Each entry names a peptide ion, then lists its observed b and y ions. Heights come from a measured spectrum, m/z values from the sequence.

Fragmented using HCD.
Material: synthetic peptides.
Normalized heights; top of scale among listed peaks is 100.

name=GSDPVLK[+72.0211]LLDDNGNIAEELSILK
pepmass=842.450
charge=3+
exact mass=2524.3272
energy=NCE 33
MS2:
1. 145.061 / 2 = b2
2. 147.113 / 12 = y1
3. 260.088 / 3 = b3
4. 260.197 / 19 = y2
5. 357.140 / 10 = b4
6. 373.281 / 9 = y3
7. 456.209 / 19 = b5
8. 460.313 / 24 = y4
9. 569.293 / 26 = b6
10. 573.397 / 12 = y5
11. 702.440 / 21 = y6
12. 769.409 / 36 = b7
13. 831.482 / 38 = y7
14. 882.493 / 21 = b8
15. 902.519 / 100 = y8
16. 995.577 / 6 = b9
17. 1015.603 / 22 = y9
18. 1129.646 / 8 = y10
19. 1186.668 / 8 = y11
20. 1300.711 / 5 = y12
21. 1396.695 / 2 = b13
22. 1415.738 / 5 = y13
23. 1530.765 / 7 = y14
24. 1643.849 / 3 = y15
//

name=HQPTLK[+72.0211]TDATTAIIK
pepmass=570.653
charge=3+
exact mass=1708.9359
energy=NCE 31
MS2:
1. 147.113 / 61 = y1
2. 182.092 / 6 = b3(2+)
3. 187.144 / 4 = y3(2+)
4. 232.616 / 4 = b4(2+)
5. 260.197 / 14 = y2
6. 266.125 / 100 = b2
7. 289.158 / 4 = b5(2+)
8. 359.229 / 2 = y7(2+)
9. 363.178 / 2 = b3
10. 373.281 / 6 = y3
11. 389.216 / 4 = b6(2+)
12. 439.740 / 6 = b7(2+)
13. 444.318 / 14 = y4
14. 464.225 / 15 = b4
15. 467.266 / 1 = y9(2+)
16. 497.254 / 4 = b8(2+)
17. 545.366 / 9 = y5
18. 567.324 / 8 = y10(2+)
19. 577.309 / 35 = b5
20. 583.296 / 9 = b10(2+)
21. 633.820 / 6 = b11(2+)
22. 646.413 / 32 = y6
23. 669.338 / 7 = b12(2+)
24. 717.451 / 25 = y7
25. 777.425 / 15 = b6
26. 832.477 / 32 = y8
27. 878.473 / 2 = b7
28. 933.525 / 62 = y9
29. 993.500 / 2 = b8
30. 1064.537 / 3 = b9
31. 1133.641 / 5 = y10
32. 1337.670 / 1 = b12
//

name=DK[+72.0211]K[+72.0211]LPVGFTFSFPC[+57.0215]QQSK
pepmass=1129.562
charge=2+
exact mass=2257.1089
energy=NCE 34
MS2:
1. 147.113 / 7 = y1
2. 234.145 / 5 = y2
3. 316.150 / 33 = b2
4. 362.203 / 7 = y3
5. 516.266 / 100 = b3
6. 629.350 / 6 = b4
//

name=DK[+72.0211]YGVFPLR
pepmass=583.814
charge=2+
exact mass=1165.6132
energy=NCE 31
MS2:
1. 175.119 / 40 = y1
2. 288.203 / 6 = y2
3. 316.150 / 52 = b2
4. 385.256 / 39 = y3
5. 391.690 / 1 = b6(2+)
6. 440.216 / 2 = b7(2+)
7. 479.214 / 8 = b3
8. 496.758 / 1 = b8(2+)
9. 526.300 / 3 = y8(2+)
10. 532.324 / 26 = y4
11. 536.235 / 8 = b4
12. 631.393 / 9 = y5
13. 635.304 / 4 = b5
14. 688.414 / 100 = y6
15. 851.477 / 74 = y7
16. 992.509 / 1 = b8
//

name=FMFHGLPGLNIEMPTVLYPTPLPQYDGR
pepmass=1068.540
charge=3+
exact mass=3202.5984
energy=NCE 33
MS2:
1. 175.119 / 20 = y1
2. 232.140 / 14 = y2
3. 614.321 / 9 = b11(2+)
4. 678.842 / 16 = b12(2+)
5. 733.349 / 17 = b6
6. 735.342 / 29 = y6
7. 945.479 / 29 = y8
8. 1143.579 / 100 = y10
9. 1306.643 / 29 = y11
10. 1356.677 / 9 = b12
11. 1419.727 / 12 = y12
12. 1487.717 / 23 = b13
//

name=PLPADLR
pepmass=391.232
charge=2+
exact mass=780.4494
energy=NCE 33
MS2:
1. 175.119 / 23 = y1
2. 211.144 / 11 = b2
3. 286.164 / 16 = y5(2+)
4. 288.203 / 100 = y2
5. 403.230 / 7 = y3
6. 474.267 / 14 = y4
7. 571.320 / 74 = y5
8. 684.404 / 6 = y6
//

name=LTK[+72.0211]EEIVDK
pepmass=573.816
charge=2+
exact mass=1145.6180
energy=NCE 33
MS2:
1. 147.113 / 78 = y1
2. 215.139 / 85 = b2
3. 262.140 / 100 = y2
4. 302.171 / 43 = y5(2+)
5. 361.208 / 57 = y3
6. 466.750 / 15 = y7(2+)
7. 474.292 / 24 = y4
8. 500.763 / 6 = b8(2+)
9. 544.298 / 22 = b4
10. 603.335 / 35 = y5
11. 673.340 / 13 = b5
12. 732.377 / 60 = y6
13. 932.494 / 37 = y7
14. 1033.541 / 13 = y8
//

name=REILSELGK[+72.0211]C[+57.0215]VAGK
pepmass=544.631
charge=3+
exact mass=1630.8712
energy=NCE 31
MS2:
1. 138.089 / 4 = y3(2+)
2. 147.113 / 32 = y1
3. 204.134 / 41 = y2
4. 256.663 / 2 = b4(2+)
5. 275.171 / 38 = y3
6. 364.701 / 1 = b6(2+)
7. 374.240 / 15 = y4
8. 396.208 / 7 = y7(2+)
9. 399.235 / 11 = b3
10. 512.319 / 23 = b4
11. 534.270 / 3 = y5
12. 549.811 / 4 = b9(2+)
13. 599.351 / 18 = b5
14. 714.879 / 1 = b12(2+)
15. 728.394 / 100 = b6
16. 734.387 / 3 = y6
17. 791.408 / 16 = y7
18. 841.478 / 10 = b7
19. 898.499 / 12 = b8
20. 1033.535 / 1 = y9
21. 1098.615 / 1 = b9
//

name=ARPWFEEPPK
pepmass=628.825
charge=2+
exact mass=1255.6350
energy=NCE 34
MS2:
1. 147.113 / 28 = y1
2. 228.146 / 14 = b2
3. 244.166 / 45 = y2
4. 325.198 / 22 = b3
5. 329.677 / 4 = b5(2+)
6. 341.218 / 79 = y3
7. 394.198 / 4 = b6(2+)
8. 458.719 / 8 = b7(2+)
9. 470.261 / 5 = y4
10. 511.278 / 4 = b4
11. 515.256 / 8 = y8(2+)
12. 658.346 / 16 = b5
13. 746.372 / 4 = y6
14. 787.389 / 34 = b6
15. 916.431 / 100 = b7
16. 1013.484 / 8 = b8
17. 1029.504 / 18 = y8
//

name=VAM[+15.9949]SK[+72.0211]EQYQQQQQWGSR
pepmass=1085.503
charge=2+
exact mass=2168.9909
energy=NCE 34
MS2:
1. 171.113 / 24 = b2
2. 175.119 / 52 = y1
3. 262.151 / 12 = y2
4. 318.148 / 28 = b3
5. 319.172 / 100 = y3
6. 505.252 / 69 = y4
7. 605.296 / 19 = b5
8. 633.310 / 40 = y5
9. 761.369 / 53 = y6
10. 889.427 / 48 = y7
11. 1000.450 / 19 = y15(2+)
12. 1017.486 / 92 = y8
13. 1145.545 / 74 = y9
14. 1308.608 / 78 = y10
15. 1436.667 / 48 = y11
16. 1565.709 / 61 = y12
//

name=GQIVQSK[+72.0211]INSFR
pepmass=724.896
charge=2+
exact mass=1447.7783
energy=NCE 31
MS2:
1. 175.119 / 23 = y1
2. 186.087 / 100 = b2
3. 299.171 / 44 = b3
4. 322.187 / 6 = y2
5. 398.240 / 7 = b4
6. 409.219 / 5 = y3
7. 523.262 / 12 = y4
8. 526.280 / 2 = y8(2+)
9. 575.814 / 1 = y9(2+)
10. 636.346 / 13 = y5
11. 696.386 / 1 = y11(2+)
12. 813.446 / 1 = b7
13. 836.462 / 16 = y6
14. 923.495 / 37 = y7
15. 1051.553 / 54 = y8
16. 1150.621 / 45 = y9
17. 1263.706 / 12 = y10
//

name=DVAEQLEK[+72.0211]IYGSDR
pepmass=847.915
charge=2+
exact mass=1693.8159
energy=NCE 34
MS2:
1. 175.119 / 57 = y1
2. 215.103 / 70 = b2
3. 286.140 / 41 = b3
4. 290.146 / 11 = y2
5. 377.178 / 14 = y3
6. 415.182 / 19 = b4
7. 434.199 / 67 = y4
8. 543.241 / 8 = b5
9. 597.263 / 100 = y5
10. 656.325 / 12 = b6
11. 710.347 / 58 = y6
12. 785.368 / 3 = b7
13. 910.463 / 66 = y7
14. 985.484 / 4 = b8
15. 1039.505 / 86 = y8
16. 1152.589 / 82 = y9
17. 1280.648 / 44 = y10
18. 1409.691 / 20 = y11
19. 1480.728 / 18 = y12
//